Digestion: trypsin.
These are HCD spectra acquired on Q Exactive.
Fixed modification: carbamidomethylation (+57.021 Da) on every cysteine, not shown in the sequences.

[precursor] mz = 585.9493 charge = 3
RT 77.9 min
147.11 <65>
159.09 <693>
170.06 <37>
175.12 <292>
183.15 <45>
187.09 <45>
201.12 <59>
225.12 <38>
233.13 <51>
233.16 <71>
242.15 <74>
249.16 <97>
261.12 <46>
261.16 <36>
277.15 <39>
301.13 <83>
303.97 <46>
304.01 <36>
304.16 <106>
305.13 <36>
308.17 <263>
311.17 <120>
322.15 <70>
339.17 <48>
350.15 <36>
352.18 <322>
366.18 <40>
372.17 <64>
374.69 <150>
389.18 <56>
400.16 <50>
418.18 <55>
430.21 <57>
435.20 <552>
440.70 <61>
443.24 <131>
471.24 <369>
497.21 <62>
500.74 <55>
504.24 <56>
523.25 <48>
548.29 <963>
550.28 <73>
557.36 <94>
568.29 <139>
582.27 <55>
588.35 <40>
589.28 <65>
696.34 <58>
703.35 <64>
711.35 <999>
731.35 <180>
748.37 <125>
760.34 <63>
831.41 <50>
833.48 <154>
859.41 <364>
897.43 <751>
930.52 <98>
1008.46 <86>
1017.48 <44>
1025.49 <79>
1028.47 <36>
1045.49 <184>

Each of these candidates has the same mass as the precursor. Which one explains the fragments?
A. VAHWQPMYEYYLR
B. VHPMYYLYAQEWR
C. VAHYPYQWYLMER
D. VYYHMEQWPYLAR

VAHYPYQWYLMER, labeled C. Matched b and y fragment ions: 2 for A, 1 for B, 16 for C and 1 for D.

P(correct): 99%
Fragment ions: {"immonium W": 159.09, "y(1)": 175.12, "int YP-28": 233.13, "int YL-28": 249.16, "int YP": 261.12, "int YL": 277.15, "int HY": 301.13, "y(2)": 304.16, "b(3)": 308.17, "int WY-28": 322.15, "int WY": 350.15, "b(6)^2": 366.18, "int AHY": 372.17, "int PYQ": 389.18, "y(3)-17": 418.18, "b(7)^2": 430.21, "y(3)": 435.20, "y(6)-17^2": 440.70, "a(4)": 443.24, "b(4)": 471.24, "y(7)-18^2": 504.24, "b(8)^2": 523.25, "y(4)": 548.29, "b(5)": 568.29, "a(6)": 703.35, "y(5)": 711.35, "b(6)": 731.35, "b(7)": 859.41, "y(6)": 897.43, "y(7)-17": 1008.46, "y(7)": 1025.49, "b(8)-17": 1028.47, "b(8)": 1045.49}